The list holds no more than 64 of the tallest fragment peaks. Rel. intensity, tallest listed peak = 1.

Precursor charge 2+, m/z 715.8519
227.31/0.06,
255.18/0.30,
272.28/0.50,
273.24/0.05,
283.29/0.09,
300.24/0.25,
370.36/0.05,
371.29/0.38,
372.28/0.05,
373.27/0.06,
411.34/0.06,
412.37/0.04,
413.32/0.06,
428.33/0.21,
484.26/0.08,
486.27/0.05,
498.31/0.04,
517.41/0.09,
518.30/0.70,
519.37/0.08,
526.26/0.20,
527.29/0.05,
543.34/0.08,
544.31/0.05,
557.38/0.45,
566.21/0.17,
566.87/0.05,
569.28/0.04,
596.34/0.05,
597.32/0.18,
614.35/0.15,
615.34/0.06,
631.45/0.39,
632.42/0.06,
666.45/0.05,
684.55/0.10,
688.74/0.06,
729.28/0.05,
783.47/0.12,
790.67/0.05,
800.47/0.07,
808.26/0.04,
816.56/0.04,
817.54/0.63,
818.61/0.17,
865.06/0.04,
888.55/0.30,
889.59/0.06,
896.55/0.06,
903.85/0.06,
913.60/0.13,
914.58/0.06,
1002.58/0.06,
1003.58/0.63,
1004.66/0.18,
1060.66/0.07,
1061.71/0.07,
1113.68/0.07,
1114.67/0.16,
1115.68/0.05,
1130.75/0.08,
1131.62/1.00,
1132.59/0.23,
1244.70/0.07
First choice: WIQDADALFGER[Label:13C(6)15N(4)]
Estimated probability: 0.99
PTMs: a heavy SILAC label on R12; Calculated mass: 1429.6865 Da; Precursor error: +1.9 ppm; Source protein: Ribonucleoside-diphosphate reductase small chain 1 (RNR2, P09938); Taxon: Saccharomyces cerevisiae; Stretches of unproven order: G10-R12
Fragment matches:
371.29	y3
518.30	y4
631.45	y5
817.54	y7
888.55	y8
1003.58	y9
1131.62	y10
1244.70	y11
300.24	b2
428.33	b3
543.34	b4
614.35	b5
729.28	b6
913.60	b8
1060.66	b9
684.55	y6-H2O
1113.68	y10-H2O
1114.67	y10-NH3
557.38	y10-H2O(2+)
411.34	b3-NH3
526.26	b4-NH3
596.34	b5-H2O
597.32	b5-NH3
783.47	b7-NH3
896.55	b8-NH3
272.28	a2
372.28	y3 isotope
519.37	y4 isotope
527.29	b4-NH3 isotope
615.34	b5 isotope
632.42	y5 isotope
818.61	y7 isotope
889.59	y8 isotope
914.58	b8 isotope
1004.66	y9 isotope
1115.68	y10-NH3 isotope
1132.59	y10 isotope

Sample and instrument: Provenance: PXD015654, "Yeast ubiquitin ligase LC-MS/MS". The sample originates from Saccharomyces cerevisiae. The study screens for substrates of the yeast ubiquitin ligase Hrt3 (F-box subunit of the SCF complex) by combining SILAC quantitative proteomics with Hrt3 overexpression and knockout. Light- and heavy-labelled cultures are mixed, and ubiquitin conjugates or total lysates are separated by SDS-PAGE into gel slices for LC-MS/MS. Sample conditions: material: cells; medium: synthetic complete medium (SILAC light/heavy); time: early logarithmic phase. The proteins were cleaved with trypsin. MS instrument: LTQ Orbitrap Velos | fragmentation: CID. Expect fragment mass errors of up to 0.5 m/z.